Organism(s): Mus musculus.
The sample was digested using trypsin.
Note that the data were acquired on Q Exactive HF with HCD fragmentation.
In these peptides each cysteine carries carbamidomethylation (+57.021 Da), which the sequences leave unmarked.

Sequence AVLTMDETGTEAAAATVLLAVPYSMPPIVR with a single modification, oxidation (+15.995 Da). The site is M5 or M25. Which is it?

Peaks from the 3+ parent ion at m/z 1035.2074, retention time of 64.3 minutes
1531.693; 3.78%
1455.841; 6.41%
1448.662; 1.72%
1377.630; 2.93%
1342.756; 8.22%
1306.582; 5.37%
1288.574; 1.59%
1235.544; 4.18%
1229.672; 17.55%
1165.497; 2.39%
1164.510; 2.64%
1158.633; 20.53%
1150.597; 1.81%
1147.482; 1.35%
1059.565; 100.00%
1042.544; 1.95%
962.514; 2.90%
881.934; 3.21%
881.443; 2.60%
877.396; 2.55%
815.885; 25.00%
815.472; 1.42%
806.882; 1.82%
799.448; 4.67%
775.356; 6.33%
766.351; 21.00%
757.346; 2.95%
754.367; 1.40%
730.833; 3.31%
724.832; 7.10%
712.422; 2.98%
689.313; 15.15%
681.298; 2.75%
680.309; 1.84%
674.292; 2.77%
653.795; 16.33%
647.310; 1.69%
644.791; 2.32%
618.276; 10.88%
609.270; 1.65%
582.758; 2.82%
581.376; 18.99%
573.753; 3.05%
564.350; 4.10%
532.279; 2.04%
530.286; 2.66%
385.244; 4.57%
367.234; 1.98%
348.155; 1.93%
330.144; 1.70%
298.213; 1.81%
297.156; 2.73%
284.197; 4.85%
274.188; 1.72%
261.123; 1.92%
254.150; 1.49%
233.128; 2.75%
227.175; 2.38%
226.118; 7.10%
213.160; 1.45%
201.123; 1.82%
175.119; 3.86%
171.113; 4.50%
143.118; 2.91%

With the modification at M5, the peptide reads AVLTM(+15.99)DETGTEAAAATVLLAVPYSMPPIVR. Fits M5, not M25: y9 at 1059.565, y10 at 1158.633 and y11 at 1229.672.

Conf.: near certain
Assignments: [(143.118, "a2"), (171.113, "b2"), (175.119, "y1"), (201.123, "TV internal"), (213.160, "VL internal"), (227.175, "LL internal"), (233.128, "PY-CO internal"), (261.123, "PY internal"), (274.188, "y2"), (284.197, "b3"), (298.213, "LLA internal"), (330.144, "PYS-H2O internal"), (348.155, "PYS internal"), (367.234, "b4-H2O"), (385.244, "b4"), (530.286, "y9²⁺"), (532.279, "b5"), (564.350, "y5-NH3"), (581.376, "y5"), (647.310, "b6"), (712.422, "y6"), (799.448, "y7"), (877.396, "b8"), (962.514, "y8"), (1042.544, "y9-NH3"), (1059.565, "y9"), (1158.633, "y10"), (1164.510, "b11"), (1229.672, "y11"), (1235.544, "b12"), (1288.574, "b13-H2O"), (1306.582, "b13"), (1342.756, "y12"), (1377.630, "b14"), (1448.662, "b15"), (1455.841, "y13"), (1531.693, "b16-H2O")]